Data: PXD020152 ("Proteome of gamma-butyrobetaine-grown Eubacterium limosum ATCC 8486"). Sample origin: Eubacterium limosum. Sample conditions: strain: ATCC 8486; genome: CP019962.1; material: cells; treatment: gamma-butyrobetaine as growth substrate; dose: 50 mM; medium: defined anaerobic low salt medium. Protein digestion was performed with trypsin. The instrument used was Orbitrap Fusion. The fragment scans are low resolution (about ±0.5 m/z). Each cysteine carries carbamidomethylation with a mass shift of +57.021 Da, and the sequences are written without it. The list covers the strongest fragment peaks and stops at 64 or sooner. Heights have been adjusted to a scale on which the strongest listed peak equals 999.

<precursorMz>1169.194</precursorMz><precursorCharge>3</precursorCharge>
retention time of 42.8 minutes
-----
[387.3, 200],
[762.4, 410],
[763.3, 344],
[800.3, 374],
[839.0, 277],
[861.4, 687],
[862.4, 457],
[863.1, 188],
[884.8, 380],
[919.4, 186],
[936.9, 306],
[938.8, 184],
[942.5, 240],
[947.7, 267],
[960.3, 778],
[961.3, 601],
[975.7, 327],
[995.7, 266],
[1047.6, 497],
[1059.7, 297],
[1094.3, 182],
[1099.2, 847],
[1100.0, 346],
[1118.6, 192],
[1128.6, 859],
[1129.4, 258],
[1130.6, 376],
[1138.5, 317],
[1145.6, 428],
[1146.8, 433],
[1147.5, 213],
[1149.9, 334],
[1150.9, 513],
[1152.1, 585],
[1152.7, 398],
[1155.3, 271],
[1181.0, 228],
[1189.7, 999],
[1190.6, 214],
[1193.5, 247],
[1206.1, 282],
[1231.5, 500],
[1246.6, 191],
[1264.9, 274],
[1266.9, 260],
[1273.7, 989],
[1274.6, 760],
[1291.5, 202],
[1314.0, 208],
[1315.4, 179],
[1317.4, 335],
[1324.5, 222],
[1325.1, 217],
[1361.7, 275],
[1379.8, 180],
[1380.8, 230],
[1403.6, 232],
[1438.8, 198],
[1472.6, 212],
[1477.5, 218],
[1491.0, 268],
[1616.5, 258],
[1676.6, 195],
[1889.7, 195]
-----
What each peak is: y6 at 762.4, y17 at 1889.7, y20^2 +YGS at 1099.2, y21^2 +Y at 1181.0, y23^2 +SV at 1273.7, y25^2 +LV at 1379.8, b9 at 960.3, b10 +S at 1047.6, b11 +V at 1146.8, b13 +YY at 1472.6, b15 +GS at 1616.5, b23^2 at 1231.5, b24^2 +A at 1266.9, y3-H2O at 387.3, b11-H2O at 1128.6, b12-H2O at 1291.5, a11 at 1118.6, y7 or b8 at 861.4, b9-H2O or b18-H2O^2 at 942.5, b25-H2O^2 or y24-H2O^2 at 1314.0, b9 13C at 961.3, b11-H2O 13C at 1129.4
Assignment: MVDADSELVSVYYGSDVAEDDAEALVEDLEEK
Chance of being right: 90%
Chemical formula: C149H229N33O62S
Share of listed intensity explained: 41%
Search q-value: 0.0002
Measured neutral mass: 3504.560 Da